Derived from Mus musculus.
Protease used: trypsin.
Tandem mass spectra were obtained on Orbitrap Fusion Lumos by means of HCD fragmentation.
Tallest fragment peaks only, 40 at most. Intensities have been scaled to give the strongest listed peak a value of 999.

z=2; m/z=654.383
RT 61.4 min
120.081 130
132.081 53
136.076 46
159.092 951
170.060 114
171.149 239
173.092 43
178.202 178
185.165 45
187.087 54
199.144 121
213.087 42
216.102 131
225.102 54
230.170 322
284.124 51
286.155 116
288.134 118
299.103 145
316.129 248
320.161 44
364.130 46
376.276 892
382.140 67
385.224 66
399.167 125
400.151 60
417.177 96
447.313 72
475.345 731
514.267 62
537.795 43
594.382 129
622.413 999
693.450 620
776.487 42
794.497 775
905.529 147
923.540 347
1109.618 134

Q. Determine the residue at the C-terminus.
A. Lysine, i.e. K.

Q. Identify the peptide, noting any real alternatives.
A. VVWETAFVK[TMT6plex] (secure)

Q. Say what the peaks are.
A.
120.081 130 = imm F
132.081 53 = ?
136.076 46 = ?
159.092 951 = imm W
170.060 114 = ?
171.149 239 = a2
173.092 43 = internal TA
178.202 178 = ?
185.165 45 = ?
187.087 54 = ?
199.144 121 = b2
213.087 42 = ?
216.102 131 = ?
225.102 54 = ?
230.170 322 = whole tag
284.124 51 = ?
286.155 116 = internal VW
288.134 118 = internal WE-CO
299.103 145 = ?
316.129 248 = internal WE
320.161 44 = internal TAF
364.130 46 = ?
376.276 892 = y1
382.140 67 = ?
385.224 66 = b3
399.167 125 = internal WET-H2O
400.151 60 = ?
417.177 96 = internal WET
447.313 72 = ?
475.345 731 = y2
514.267 62 = b4
537.795 43 = ?
594.382 129 = ?
622.413 999 = y3
693.450 620 = y4
776.487 42 = y5-H2O
794.497 775 = y5
905.529 147 = y6-H2O
923.540 347 = y6
1109.618 134 = y7

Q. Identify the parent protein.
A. Arylacetamide deacetylase (Aadac, Q99PG0), residues 32 to 40.